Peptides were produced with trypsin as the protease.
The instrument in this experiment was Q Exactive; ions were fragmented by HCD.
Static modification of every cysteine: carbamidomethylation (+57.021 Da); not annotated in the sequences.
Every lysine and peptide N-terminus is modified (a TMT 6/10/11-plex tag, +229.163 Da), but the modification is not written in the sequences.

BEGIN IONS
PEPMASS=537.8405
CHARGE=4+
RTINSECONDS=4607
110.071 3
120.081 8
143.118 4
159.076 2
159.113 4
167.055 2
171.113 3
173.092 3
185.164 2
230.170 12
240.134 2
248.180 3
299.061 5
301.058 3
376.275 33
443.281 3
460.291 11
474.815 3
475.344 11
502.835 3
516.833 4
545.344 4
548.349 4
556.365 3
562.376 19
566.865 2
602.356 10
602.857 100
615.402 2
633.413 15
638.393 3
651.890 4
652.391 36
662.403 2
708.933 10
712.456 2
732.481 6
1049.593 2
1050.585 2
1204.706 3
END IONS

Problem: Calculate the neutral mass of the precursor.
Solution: 2147.333 Da, the result of (m/z minus 1.00728) times 4.

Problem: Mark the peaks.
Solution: 602.857 b7^2 | 652.391 b8^2 | 376.275 y1 | 562.376 y3 | 633.413 y4 | 230.170 whole tag | 460.291 b4^2 | 475.344 y2 | 708.933 b9^2 | 120.081 imm(F) | 732.481 y5 | 516.833 b5^2 | 143.118 int. IG-28 | 545.344 b6^2 | 171.113 int. IG | 1204.706 b7 | 615.402 y4-18 | 159.076 int. AS

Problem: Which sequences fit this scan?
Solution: KFANIGDVIVASVK
Est. probability: 99%

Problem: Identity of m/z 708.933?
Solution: The ion at m/z 708.933 is b9^2, corresponding to the first 9 residues (KFANIGDVI), charge 2+.

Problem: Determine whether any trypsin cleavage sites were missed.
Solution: 1 (after K1).